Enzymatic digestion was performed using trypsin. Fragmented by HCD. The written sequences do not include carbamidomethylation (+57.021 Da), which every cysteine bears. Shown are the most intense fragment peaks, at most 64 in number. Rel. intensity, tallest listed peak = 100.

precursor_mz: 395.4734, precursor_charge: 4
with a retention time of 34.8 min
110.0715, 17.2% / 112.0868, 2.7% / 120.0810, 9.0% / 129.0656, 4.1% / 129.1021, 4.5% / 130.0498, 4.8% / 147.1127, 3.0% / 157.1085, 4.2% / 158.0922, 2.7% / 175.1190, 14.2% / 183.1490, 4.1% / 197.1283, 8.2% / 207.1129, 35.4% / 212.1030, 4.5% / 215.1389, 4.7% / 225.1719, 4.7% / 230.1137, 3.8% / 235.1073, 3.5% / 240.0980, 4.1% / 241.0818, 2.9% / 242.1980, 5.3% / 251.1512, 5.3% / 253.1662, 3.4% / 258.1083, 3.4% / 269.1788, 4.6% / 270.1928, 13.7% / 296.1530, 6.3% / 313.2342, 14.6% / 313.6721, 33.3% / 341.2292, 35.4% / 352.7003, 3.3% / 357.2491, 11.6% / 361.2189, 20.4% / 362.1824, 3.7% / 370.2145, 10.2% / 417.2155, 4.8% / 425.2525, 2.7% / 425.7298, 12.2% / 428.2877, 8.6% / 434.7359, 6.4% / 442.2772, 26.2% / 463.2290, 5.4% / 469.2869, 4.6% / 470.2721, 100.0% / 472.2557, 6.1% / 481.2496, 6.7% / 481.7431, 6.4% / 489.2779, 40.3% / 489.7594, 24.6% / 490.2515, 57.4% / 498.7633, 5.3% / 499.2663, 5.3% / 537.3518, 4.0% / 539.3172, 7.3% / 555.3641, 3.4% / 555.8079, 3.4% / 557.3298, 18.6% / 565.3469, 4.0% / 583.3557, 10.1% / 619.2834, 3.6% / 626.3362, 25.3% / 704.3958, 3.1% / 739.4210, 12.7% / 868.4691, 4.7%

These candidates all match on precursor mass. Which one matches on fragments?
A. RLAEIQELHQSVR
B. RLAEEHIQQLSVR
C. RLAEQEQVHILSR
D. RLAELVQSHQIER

A

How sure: firm
Peaks accounted for:
m/z 110.0715: imm. H
m/z 112.0868: imm. R-NH3
m/z 157.1085: y1-H2O+
m/z 158.0922: y1-NH3+
m/z 175.1190: y1+
m/z 230.1137: int. QE-CO
m/z 240.0980: int. QE-H2O
m/z 242.1980: a2+
m/z 251.1512: int. LH
m/z 253.1662: b2-NH3+
m/z 258.1083: int. QE
m/z 270.1928: b2+
m/z 313.2342: a3+
m/z 313.6721: y5++
m/z 341.2292: b3+
m/z 361.2189: y3+
m/z 370.2145: y6++
m/z 425.7298: y7-H2O++
m/z 434.7359: y7++
m/z 442.2772: a4+
m/z 470.2721: b4+
m/z 472.2557: y4-NH3+
m/z 489.2779: y4+
m/z 489.7594: y8-H2O++
m/z 490.2515: y8-NH3++
m/z 498.7633: y8++
m/z 499.2663: y8++ 13C
m/z 555.3641: a5+
m/z 565.3469: b5-H2O+
m/z 583.3557: b5+
m/z 626.3362: y5+
m/z 739.4210: y6+
m/z 868.4691: y7+